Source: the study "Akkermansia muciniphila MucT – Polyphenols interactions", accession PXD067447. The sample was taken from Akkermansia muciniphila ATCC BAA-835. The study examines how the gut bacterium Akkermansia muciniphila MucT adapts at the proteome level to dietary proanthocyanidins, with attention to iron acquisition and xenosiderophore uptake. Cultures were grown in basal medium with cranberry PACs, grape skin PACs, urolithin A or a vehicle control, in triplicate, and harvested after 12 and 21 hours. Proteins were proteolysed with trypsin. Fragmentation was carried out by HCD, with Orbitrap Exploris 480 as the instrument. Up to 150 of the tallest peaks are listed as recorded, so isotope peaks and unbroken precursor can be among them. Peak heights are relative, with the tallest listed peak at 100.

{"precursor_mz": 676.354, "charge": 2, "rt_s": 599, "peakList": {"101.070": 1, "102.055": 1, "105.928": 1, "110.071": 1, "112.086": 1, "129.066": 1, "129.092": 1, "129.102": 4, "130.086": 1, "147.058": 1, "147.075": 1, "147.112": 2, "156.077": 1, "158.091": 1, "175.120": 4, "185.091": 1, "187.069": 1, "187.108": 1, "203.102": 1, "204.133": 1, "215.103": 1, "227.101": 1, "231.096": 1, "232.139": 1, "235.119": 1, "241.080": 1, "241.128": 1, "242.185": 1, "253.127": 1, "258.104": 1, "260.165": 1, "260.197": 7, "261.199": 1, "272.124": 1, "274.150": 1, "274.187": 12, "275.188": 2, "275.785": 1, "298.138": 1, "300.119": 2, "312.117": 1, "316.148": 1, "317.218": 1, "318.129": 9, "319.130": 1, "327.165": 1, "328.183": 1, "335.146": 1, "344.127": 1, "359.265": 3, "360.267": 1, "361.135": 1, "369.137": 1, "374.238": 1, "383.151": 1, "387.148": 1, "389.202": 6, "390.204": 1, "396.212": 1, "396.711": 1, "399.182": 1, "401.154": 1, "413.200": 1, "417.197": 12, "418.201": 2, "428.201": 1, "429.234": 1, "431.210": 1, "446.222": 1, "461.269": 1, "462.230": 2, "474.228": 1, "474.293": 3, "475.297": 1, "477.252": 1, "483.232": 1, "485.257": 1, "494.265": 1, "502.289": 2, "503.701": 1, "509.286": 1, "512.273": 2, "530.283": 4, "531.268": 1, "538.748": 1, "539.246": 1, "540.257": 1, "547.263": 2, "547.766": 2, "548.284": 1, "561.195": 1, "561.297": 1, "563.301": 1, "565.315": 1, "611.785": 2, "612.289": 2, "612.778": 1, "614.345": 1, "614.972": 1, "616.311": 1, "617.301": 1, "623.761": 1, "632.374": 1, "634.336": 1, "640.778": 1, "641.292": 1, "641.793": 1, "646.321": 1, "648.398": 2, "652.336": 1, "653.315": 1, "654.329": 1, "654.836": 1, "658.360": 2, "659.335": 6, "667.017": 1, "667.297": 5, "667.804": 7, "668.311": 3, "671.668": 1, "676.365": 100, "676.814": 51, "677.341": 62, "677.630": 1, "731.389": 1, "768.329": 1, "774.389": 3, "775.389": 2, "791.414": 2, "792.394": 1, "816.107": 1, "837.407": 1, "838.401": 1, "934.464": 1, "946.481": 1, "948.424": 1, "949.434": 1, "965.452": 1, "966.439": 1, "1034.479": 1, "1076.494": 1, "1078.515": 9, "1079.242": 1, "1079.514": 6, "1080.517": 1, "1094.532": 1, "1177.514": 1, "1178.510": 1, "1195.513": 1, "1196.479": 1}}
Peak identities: 175.120 y1+ | 274.187 y2+ | 561.297 y5+ | 837.407 y7+ | 966.439 y8+ | 1094.532 y9+ | 791.414 b6+ | 396.212 b6++ | 1078.515 b9+ | 158.091 y1-NH3+ | 948.424 y8-H2O+ | 241.128 b2-NH3+ | 774.389 b6-NH3+ | 946.481 b8-NH3+ | 102.055 immonium E | 112.086 immonium R-NH3 | 275.188 y2+ isotope | 396.711 b6++ isotope | 775.389 b6-NH3+ isotope | 949.434 y8-H2O+ isotope | 1079.514 b9+ isotope | 1080.517 b9+ 2nd isotope
ID: TRKEFETADVR
Confidence in the match: 98%
Runners-up: -
Elemental formula: C57H94N18O20; Bonds covered: 6 of 10; Source protein: Uncharacterized protein (Amuc_1579, B2ULL2); Precursor neutral mass: 1350.693 Da; Stretches of unproven order: T1-R2, F5-E6, T7-D9